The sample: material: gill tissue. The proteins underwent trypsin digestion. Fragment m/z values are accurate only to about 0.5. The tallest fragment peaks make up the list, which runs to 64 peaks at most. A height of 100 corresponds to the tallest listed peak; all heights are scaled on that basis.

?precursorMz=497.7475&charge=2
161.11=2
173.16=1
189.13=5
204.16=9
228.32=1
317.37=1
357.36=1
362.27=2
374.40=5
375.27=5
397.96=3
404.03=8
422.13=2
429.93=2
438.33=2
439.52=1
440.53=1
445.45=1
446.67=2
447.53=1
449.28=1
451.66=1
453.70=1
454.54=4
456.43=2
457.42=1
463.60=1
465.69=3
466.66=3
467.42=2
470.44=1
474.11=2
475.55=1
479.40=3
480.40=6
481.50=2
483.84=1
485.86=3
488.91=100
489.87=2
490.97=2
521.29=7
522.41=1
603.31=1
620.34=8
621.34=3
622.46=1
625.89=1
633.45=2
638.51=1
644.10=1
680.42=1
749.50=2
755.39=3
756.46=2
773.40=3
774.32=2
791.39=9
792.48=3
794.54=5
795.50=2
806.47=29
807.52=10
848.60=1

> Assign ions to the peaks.
204.16 is y2 +GK; 374.40 is y4 +GI; 521.29 is y5 +M[Oxidation]; 620.34 is y6 +V; 806.47 is y8 +GE; 404.03 is y8(2+); 189.13 is b2 +ST; 474.11 is b5 +GEV; 791.39 is b8 +M[Oxidation]GI; 773.40 is b8-H2O; 161.11 is a2; 488.91 is p-H2O(2+); 522.41 is y5+i; 774.32 is b8-H2O+i; 792.48 is b8+i; 807.52 is y8+i

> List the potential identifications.
STGEVM[Oxidation]GIGK (prob. 99%)

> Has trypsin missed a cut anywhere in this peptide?
Missed sites: 0.